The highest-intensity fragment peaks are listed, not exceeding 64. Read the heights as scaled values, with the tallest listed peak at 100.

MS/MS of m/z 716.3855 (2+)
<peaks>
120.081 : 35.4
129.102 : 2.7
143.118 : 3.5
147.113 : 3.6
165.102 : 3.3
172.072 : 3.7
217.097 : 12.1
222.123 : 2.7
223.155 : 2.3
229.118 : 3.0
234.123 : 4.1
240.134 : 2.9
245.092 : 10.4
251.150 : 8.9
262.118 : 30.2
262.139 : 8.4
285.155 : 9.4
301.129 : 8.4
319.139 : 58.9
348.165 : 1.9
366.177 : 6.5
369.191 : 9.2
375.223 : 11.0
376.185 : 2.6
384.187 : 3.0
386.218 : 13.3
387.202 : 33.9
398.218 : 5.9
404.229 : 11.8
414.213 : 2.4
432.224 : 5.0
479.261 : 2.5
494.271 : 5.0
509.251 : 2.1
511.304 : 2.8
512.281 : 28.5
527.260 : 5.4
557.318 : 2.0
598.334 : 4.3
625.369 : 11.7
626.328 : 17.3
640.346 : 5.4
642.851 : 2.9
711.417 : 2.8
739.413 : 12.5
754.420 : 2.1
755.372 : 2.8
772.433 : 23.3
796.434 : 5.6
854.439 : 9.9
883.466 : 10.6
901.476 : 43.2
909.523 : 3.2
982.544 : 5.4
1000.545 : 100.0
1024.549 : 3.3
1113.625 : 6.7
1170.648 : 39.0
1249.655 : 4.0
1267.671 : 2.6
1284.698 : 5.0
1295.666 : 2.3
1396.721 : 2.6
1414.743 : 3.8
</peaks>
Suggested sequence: FNGIVEFLHLDK (50%); or FNGIVEFIHLDK (50%)
Measured neutral mass: 1430.756 Da
Ions assigned (best match): 120.081 [F immonium]; 129.102 [y1-H2O]; 147.113 [y1]; 172.072 [internal-NG]; 223.155 [internal-LH-CO]; 229.118 [internal-VE]; 234.123 [a2]; 245.092 [b2-NH3]; 251.150 [internal-LH]; 262.118 [b2]; 262.139 [y2]; 285.155 [internal-NGI]; 301.129 [b3-H2O]; 319.139 [b3]; 366.177 [internal-HLD]; 375.223 [y3]; 376.185 [internal-VEF]; 398.218 [internal-FLH]; 404.229 [a4]; 414.213 [b4-H2O]; 432.224 [b4]; 479.261 [internal-LHLD]; 494.271 [y4-H2O]; 511.304 [internal-FLHL]; 512.281 [y4]; 527.260 [internal-EFLH]; 557.318 [y9^2+]; 625.369 [y5]; 642.851 [y11^2+]; 754.420 [y6-H2O]; 772.433 [y6]; 883.466 [y7-H2O]; 901.476 [y7]; 1000.545 [y8]; 1113.625 [y9]; 1284.698 [y11]

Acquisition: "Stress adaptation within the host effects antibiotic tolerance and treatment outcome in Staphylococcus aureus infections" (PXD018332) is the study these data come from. Species of origin: Staphylococcus aureus. Sample conditions: extract: insoluble protein fraction, trypsin digest. Proteins were subjected to digestion with trypsin. MS instrument: Q Exactive.